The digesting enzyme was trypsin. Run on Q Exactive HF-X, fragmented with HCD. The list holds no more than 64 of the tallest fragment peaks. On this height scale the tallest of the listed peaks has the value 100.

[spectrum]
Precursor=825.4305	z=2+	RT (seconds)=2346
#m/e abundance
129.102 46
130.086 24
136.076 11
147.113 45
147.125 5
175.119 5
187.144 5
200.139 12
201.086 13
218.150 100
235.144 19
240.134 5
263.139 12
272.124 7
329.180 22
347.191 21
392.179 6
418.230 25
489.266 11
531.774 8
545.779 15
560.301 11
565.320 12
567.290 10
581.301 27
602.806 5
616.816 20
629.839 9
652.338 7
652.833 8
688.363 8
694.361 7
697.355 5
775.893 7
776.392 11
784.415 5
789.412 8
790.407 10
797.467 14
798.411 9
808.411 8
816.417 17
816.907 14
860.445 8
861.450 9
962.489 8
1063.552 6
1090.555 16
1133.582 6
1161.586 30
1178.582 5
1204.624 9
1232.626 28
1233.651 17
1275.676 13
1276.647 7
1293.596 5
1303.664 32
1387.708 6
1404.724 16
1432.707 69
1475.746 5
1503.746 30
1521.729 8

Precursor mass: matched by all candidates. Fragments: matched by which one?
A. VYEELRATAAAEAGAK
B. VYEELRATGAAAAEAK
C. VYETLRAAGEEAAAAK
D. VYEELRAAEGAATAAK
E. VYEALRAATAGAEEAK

B
Per candidate, the matched b and y ions number 18 for A, 29 for B, 13 for C, 15 for D and 14 for E.

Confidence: 99%
Ions assigned: 218.15 [y2], 1432.71 [b14], 129.10 [y1-18], 147.11 [y1], 1303.66 [b13], 1503.75 [b15], 1161.59 [b11], 1232.63 [b12], 581.30 [b11(2+)], 418.23 [y4], 130.09 [y1-17], 329.18 [y3-18], 347.19 [y3], 616.82 [b12(2+)], 235.14 [a2], 816.42 [parent-18(2+)], 1090.56 [b10], 545.78 [b10(2+)], 816.91 [parent-17(2+)], 201.09 [internal-AE], 1275.68 [a13], 200.14 [y2-18], 263.14 [b2], 565.32 [y12(2+)], 776.39 [y15(2+) 13C], 136.08 [imm Y], 489.27 [y5], 560.30 [y6], 790.41 [b6], 861.45 [b7], 1204.62 [a12], 629.84 [y13(2+)], 962.49 [b8], 789.41 [y9], 860.45 [y10], 688.36 [y8], 694.36 [y14(2+)], 272.12 [internal-AAE], 775.89 [y15(2+)], 652.34 [b13(2+)], 392.18 [b3], 1387.71 [y14], 1475.75 [a15]